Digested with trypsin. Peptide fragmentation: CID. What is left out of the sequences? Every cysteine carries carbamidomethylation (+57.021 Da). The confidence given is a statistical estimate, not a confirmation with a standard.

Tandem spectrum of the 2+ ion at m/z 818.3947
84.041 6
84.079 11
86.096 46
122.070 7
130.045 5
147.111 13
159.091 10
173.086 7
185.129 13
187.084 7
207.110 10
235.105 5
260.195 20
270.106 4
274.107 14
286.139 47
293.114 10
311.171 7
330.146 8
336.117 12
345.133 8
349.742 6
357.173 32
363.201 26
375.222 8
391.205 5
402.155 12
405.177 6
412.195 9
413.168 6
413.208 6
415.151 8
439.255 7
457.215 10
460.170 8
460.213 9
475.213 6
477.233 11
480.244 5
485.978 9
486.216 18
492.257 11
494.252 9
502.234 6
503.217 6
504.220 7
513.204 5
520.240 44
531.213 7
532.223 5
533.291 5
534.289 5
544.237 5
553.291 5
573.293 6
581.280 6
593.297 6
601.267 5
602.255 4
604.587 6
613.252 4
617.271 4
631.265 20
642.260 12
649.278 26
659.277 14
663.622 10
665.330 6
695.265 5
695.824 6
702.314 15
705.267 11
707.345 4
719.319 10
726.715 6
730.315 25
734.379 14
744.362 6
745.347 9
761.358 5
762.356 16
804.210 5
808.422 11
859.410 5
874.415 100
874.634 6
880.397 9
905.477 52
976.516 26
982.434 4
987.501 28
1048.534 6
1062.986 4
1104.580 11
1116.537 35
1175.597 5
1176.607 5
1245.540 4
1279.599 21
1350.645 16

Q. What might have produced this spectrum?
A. GDLAYEIPEDASDLK, almost certain, 99%

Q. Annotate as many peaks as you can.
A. y(8)+ at 874.42, b(3)+ at 286.14, immonium L/I at 86.10, b(5)+ at 520.24, y(10)+ at 1116.54, b(4)+ at 357.17, y(9)+ at 987.50, b(6)+ at 649.28, y(11)+ at 1279.60, b(6)-H2O+ at 631.27, y(2)+ at 260.20, b(7)+ at 762.36, y(12)+ at 1350.65, internal LA at 185.13, y(1)+ at 147.11, internal LAYE at 477.23, immonium K-NH3 at 84.08, internal YE at 293.11, internal AY-CO at 207.11, y(9)++ at 494.25, y(3)+ at 375.22, internal PEDA at 413.17, b(5)-H2O+ at 502.23, b(7)-H2O+ at 744.36, b(8)+ at 859.41, internal AY at 235.11, y(5)+ at 533.29
Looks chimeric with: SGEWAQAPGFQLSTR (2+, m/z 817.90): b(6)+ at 659.28, b(7)+ at 730.32, y(7)+ at 808.42, y(8)+ at 905.48, y(9)+ at 976.52, y(10)+ at 1104.58